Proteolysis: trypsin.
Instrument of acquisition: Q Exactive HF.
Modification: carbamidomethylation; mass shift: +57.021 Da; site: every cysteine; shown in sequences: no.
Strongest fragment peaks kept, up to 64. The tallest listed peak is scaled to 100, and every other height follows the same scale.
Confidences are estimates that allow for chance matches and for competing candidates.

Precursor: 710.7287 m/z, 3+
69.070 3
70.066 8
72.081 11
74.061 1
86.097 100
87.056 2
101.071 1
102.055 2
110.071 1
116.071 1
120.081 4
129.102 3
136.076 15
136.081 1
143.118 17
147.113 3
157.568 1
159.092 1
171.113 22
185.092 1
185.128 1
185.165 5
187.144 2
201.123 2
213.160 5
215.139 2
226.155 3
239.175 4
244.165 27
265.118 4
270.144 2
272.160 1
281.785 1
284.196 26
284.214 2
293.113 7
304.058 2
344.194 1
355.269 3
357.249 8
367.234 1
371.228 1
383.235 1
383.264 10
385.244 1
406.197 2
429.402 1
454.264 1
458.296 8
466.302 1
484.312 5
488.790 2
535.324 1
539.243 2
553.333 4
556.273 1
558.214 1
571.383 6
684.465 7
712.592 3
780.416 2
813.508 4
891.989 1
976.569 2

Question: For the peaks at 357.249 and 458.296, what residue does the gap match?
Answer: Measured gap 101.047 versus residue mass 101.048: a match to threonine (T).

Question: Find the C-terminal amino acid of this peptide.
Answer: Lysine, written K.

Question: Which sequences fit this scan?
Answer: AVIVTSPSDNGIYELITLPK (confidence 99%)

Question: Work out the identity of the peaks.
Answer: {"86.097": "imm L/I", "244.165": "y2", "284.196": "b3", "171.113": "b2", "143.118": "a2", "136.076": "imm Y", "72.081": "imm V", "383.264": "b4", "357.249": "y3", "70.066": "imm P", "458.296": "y4", "684.465": "y6", "293.113": "internal YE", "571.383": "y5", "484.312": "b5", "185.165": "internal VI-28", "213.160": "internal VI", "265.118": "internal YE-28", "553.333": "b6-18", "813.508": "y7", "147.113": "y1", "355.269": "a4", "226.155": "y2-18", "129.102": "y1-18", "201.123": "internal VT", "976.569": "y8", "780.416": "y14^2", "406.197": "internal IYE", "488.790": "y8^2", "215.139": "internal IT", "102.055": "imm E", "187.144": "internal IT-28", "87.056": "imm N", "74.061": "y1^2", "185.092": "internal SP", "466.302": "b5-18"}

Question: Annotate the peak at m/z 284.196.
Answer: The peak at m/z 284.196 is b3: the first 3 residues (AVI), charge 1+.